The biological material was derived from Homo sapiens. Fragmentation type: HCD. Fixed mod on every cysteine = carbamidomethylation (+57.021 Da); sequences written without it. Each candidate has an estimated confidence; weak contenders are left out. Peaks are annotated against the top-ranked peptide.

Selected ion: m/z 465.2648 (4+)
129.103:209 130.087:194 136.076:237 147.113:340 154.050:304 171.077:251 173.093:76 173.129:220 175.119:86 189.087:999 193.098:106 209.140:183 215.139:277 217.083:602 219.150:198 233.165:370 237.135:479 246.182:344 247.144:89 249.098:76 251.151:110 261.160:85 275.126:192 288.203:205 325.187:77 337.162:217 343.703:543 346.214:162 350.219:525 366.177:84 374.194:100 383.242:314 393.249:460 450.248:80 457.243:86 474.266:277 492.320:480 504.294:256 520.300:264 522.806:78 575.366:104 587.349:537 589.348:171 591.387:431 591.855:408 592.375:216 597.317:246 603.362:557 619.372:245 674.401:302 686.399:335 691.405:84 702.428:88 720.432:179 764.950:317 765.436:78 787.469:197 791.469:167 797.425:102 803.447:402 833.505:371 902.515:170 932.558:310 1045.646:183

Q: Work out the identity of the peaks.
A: y_1 147.11 | y_2 246.18 | y_3 383.24 | y_4 520.30 | y_5 619.37 | y_7 833.51 | y_8 932.56 | y_9 1045.65 | y_10(2+) 591.86 | y_12(2+) 691.41 | y_13(2+) 764.95 | b_2 217.08 | y_1-H2O 129.10 | y_1-NH3 130.09 | a_2 189.09 | AQH internal 337.16 | HIV internal 350.22 | VHH internal 374.19 | AQHI internal 450.25

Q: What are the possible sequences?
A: SELFAQHIVTIVHHVK 0.99